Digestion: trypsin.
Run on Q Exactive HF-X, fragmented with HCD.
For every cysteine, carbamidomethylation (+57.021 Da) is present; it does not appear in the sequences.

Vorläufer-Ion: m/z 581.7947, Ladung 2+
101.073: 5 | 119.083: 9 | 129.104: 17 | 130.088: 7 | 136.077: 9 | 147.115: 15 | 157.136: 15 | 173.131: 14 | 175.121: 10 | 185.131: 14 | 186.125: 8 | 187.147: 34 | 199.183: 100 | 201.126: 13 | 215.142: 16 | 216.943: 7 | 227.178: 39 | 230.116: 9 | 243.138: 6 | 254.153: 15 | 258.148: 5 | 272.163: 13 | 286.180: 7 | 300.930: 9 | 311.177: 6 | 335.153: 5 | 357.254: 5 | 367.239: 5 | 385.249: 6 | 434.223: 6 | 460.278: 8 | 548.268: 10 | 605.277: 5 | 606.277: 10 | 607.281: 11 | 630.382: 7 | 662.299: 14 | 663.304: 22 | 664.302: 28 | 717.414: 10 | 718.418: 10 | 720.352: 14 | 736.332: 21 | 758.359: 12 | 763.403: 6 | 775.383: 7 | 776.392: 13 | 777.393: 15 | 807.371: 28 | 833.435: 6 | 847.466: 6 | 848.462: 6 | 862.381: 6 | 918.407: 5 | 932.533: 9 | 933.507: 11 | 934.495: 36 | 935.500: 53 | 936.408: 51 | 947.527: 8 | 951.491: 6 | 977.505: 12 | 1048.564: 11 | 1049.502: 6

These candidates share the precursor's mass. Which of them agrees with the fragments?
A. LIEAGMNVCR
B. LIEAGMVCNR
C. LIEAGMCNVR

Candidate A.

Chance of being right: 99%
Fragment ions: 199.183 a2 | 936.408 y8 | 227.178 b2 | 807.371 y7 | 736.332 y6 | 175.121 y1 | 548.268 y4 | 1049.502 y9 | 434.223 y3 | 918.407 y8-H2O | 335.153 y2